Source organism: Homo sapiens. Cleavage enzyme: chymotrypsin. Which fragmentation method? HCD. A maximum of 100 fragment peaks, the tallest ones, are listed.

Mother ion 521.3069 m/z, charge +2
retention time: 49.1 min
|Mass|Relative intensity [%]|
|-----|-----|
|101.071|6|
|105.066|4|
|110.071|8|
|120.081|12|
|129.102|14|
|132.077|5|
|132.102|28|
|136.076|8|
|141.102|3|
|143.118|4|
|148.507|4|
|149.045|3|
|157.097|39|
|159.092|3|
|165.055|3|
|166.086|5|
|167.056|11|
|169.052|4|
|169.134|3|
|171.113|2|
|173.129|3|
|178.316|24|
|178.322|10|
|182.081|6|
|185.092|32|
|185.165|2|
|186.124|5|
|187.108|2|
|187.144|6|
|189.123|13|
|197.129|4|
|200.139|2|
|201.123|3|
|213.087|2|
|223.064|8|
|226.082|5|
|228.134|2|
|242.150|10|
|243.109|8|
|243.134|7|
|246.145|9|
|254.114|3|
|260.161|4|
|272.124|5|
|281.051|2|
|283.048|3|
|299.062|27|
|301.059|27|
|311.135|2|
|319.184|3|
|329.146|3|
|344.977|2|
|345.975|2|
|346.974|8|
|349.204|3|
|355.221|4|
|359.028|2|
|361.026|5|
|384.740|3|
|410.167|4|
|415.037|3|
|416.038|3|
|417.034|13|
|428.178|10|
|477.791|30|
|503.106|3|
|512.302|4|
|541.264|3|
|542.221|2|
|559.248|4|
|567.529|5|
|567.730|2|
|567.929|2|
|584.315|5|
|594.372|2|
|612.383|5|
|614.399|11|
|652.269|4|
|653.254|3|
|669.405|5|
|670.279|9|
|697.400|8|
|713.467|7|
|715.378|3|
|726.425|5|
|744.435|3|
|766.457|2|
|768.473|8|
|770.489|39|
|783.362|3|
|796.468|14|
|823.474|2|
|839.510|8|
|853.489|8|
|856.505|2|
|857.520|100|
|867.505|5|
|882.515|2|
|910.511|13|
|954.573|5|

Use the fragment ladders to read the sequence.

Precursor m/z 521.3069, charge 2+, neutral mass 1040.599 Da.

The y ladder begins at 19.018 (water plus a proton) and is read from the C-terminus:
y1 132.102: +113.084 = L/I
y2 189.123: +57.021 = G
y3 246.145: +57.022 = G
y? 614.399: +368.254 = an unassigned stretch
y? 713.467: +99.068 = V
y? 770.489: +57.022 = G
y? 857.520: +87.031 = S
y? 954.573: +97.053 = P
The last y ion falls 87.03 short of MH+, which corresponds to S

In the b series, reading runs from the N-terminus and begins at a proton (1.007):
b2 185.092: +184.085 = a gap (could be P + S, in either order)
b3 272.124: +87.032 = S
b4 329.146: +57.022 = G
b6 584.315: +255.169 = a gap (could be R + V, in either order)
b7 697.400: +113.085 = L/I
b8 796.468: +99.068 = V
b9 853.489: +57.021 = G
b10 910.511: +57.022 = G
MH+ - H2O - last b ion: 113.08 = L/I

Across the two ladders, b 584.315 to the complement of y 614.399: 156.10 = R

The matching peptide is SPSGVRLVGGL; 1040.598 Da is its calculated mass. The masses do not tell L from I, so that choice is not read from the ladders.

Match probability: 99%
Peak annotations:
132.102  y(1)+
157.097  a(2)+
171.113  y(2)-H2O+
185.092  b(2)+
189.123  y(2)+
228.134  y(3)-H2O+
246.145  y(3)+
254.114  b(3)-H2O+
272.124  b(3)+
311.135  b(4)-H2O+
329.146  b(4)+
349.204  b(7)++
477.791  y(10)++
512.302  precursor-H2O++
584.315  b(6)+
614.399  y(6)+
669.405  a(7)+
697.400  b(7)+
713.467  y(7)+
768.473  a(8)+
770.489  y(8)+
796.468  b(8)+
839.510  y(9)-H2O+
853.489  b(9)+
857.520  y(9)+
882.515  a(10)+
910.511  b(10)+
954.573  y(10)+